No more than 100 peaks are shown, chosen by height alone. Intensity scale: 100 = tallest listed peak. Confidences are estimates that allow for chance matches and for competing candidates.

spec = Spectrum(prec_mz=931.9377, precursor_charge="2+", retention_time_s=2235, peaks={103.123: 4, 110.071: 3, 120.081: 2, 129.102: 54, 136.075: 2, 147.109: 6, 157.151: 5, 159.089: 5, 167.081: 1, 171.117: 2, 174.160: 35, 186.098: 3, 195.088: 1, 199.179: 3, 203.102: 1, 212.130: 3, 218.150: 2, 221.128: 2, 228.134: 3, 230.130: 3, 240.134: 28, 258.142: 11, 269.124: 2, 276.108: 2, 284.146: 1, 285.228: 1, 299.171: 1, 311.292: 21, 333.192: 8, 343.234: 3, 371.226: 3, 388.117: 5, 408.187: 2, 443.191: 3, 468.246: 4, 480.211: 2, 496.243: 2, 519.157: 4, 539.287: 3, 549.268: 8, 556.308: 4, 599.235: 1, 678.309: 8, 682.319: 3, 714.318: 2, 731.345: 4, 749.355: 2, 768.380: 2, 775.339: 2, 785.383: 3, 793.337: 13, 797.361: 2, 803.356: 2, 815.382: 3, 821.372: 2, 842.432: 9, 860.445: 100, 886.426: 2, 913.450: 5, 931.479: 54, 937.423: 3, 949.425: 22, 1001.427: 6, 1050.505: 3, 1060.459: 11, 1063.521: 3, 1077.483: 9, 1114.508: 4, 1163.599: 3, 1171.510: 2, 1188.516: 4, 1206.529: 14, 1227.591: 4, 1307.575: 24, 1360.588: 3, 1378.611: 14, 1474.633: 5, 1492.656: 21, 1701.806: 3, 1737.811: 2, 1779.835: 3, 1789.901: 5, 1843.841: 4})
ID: GSLINATEQGVDESEWK
How sure: 99%
Mods: none | Molecular formula: C79H123N21O31 | Calculated mass: 1861.8694 Da | Share of listed intensity explained: 44% | Observed mass: 1861.861 Da | Stretches of unproven order: G1-L3, G10-V11, S14-E15, W16-K17
Annotation:
* 333.192 = y_2
* 549.268 = y_4
* 678.309 = y_5
* 793.337 = y_6
* 949.425 = y_8
* 1077.483 = y_9
* 1206.529 = y_10
* 1307.575 = y_11
* 1378.611 = y_12
* 1492.656 = y_13
* 258.142 = b_3
* 371.226 = b_4
* 556.308 = b_6
* 129.102 = y_1-H2O
* 1060.459 = y_9-NH3
* 1188.516 = y_10-H2O
* 1474.633 = y_13-H2O
* 1701.806 = y_15-NH3
* 240.134 = b_3-H2O
* 468.246 = b_5-NH3
* 539.287 = b_6-NH3
* 343.234 = a_4
* 299.171 = internal INA
* 159.089 = imm(W)

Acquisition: Protease for the digest: trypsin.